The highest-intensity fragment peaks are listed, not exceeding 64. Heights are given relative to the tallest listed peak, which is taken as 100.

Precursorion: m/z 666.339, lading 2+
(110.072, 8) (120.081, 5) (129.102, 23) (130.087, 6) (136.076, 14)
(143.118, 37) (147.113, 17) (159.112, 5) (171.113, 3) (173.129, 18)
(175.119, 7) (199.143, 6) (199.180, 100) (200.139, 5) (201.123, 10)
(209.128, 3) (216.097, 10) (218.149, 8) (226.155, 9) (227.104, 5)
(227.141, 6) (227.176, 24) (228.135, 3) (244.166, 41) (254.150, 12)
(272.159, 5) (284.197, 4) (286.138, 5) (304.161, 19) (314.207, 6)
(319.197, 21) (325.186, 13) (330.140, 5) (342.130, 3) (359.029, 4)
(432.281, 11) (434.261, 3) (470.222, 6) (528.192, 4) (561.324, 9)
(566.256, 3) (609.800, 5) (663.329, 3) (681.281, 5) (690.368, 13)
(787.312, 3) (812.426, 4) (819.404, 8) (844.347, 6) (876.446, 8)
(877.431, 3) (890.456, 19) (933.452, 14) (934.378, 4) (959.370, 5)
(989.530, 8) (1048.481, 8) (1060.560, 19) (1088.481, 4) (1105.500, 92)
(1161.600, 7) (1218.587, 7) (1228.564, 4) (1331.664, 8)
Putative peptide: LLGDNEEEITAK (firm)
Monoisotopic mass: 1330.6616 Da
Matched intensity: 58%
Bond coverage: 11 of 11
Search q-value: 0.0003
Source protein: Fibrillar collagen NC1 domain-containing protein (NEMVEDRAFT_v1g80945, A7RG67)
What each peak is:
- 199.180: a_2
- 1105.500: y_10
- 143.118: int LG-CO
- 227.176: b_2
- 129.102: y_1-H2O
- 319.197: y_3
- 147.113: y_1
- 933.452: y_8
- 690.368: y_6
- 432.281: y_4
- 201.123: y_2-NH3
- 561.324: y_5
- 819.404: y_7
- 1048.481: y_9
- 1331.664: precursor
- 218.149: y_2
- 1218.587: y_11
- 130.087: y_1-NH3
- 200.139: y_2-H2O
- 609.800: y_11^2
- 286.138: int LGD
- 284.197: b_3
- 1088.481: y_10-NH3
- 171.113: int LG

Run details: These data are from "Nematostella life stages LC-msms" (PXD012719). Source organism: Nematostella vectensis. Eggs dejellied with cysteine; lysis in 8 M urea/ammonium bicarbonate, DTT/iodoacetamide, trypsin digestion, C18 StageTip desalting; nanoUHPLC 180-min gradient on 50 cm PepMap C18, Q Exactive Plus, data-dependent top-15 HCD. The protease used was trypsin. Note that fragments of known charge are reported as if singly charged.